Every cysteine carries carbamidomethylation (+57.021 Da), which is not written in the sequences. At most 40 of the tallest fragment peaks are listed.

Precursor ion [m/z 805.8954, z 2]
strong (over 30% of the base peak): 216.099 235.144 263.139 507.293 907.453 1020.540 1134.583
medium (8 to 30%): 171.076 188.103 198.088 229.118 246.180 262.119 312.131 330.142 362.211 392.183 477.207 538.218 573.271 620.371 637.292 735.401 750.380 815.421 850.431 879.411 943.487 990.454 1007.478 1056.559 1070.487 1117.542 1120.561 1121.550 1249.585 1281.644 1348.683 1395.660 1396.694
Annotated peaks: y2 (246.180); y4 (507.293); y5 (620.371); y6 (735.401); y7 (850.431); y8 (907.453); y9 (1020.540); y10 (1134.583); y11 (1281.644); b2 (216.099); b3 (330.142); b4 (477.207); y10-NH3 (1117.542); b2-H2O (198.088); b3-H2O (312.131); a2 (188.103); int DI (229.118); int NF (262.119)
First choice: NTNFNLGDDINFVK
Assignment confidence: firm, 99%
PTMs: none
Formula: C71H107N19O24
Observed mass: 1609.776 Da
Residues whose order the peaks leave open: N1-T2, N11-F12, V13-K14

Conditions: Recorded for this sample: organism: Plasmodium falciparum; strain: NF54; extract: streptavidin pull-down of biotinylated proteins; method: nanoLC-MS/MS Orbitrap Exploris 480 DDA positive mode. The peptides come from proteins digested with trypsin. Fragmentation was done with HCD.